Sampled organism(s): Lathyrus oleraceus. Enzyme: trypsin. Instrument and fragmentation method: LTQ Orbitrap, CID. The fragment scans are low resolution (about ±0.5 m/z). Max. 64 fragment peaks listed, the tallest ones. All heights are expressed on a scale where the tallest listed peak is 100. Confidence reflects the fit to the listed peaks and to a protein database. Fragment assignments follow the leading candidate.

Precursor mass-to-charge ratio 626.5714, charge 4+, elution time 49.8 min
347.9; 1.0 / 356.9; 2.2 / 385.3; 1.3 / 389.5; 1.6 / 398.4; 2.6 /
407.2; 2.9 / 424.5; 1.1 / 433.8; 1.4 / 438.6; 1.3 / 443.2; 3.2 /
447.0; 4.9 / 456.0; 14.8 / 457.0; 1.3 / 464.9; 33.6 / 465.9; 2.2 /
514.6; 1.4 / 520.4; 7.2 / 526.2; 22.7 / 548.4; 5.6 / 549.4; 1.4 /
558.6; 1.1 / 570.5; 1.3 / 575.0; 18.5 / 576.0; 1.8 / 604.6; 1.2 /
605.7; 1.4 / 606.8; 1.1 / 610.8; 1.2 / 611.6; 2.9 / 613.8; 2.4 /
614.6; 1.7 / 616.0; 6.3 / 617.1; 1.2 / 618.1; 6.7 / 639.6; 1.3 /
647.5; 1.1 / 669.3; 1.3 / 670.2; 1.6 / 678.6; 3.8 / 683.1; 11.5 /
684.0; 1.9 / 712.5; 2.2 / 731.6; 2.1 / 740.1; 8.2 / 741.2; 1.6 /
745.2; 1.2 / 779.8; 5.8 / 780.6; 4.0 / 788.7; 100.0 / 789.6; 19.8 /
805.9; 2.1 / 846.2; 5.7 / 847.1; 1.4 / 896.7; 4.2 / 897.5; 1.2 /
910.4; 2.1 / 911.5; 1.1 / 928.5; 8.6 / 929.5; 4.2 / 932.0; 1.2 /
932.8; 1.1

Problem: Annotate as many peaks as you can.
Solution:
548.4 y4
575.0 y10++
683.1 y12++
740.1 y13++
788.7 y14++
526.2 y14+++
846.2 y15++
896.7 y16++
443.2 b4
712.5 b7
356.9 b7++
407.2 b8++
928.5 b9
464.9 b9++
678.6 b13++
910.4 b9-H2O
456.0 y12+++ or b9-H2O++
549.4 y4 13C
911.5 b9-H2O 13C
929.5 b9 13C

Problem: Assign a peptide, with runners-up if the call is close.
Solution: {"TGRKPTATDPNSESRGNSVYIPR": 0.99}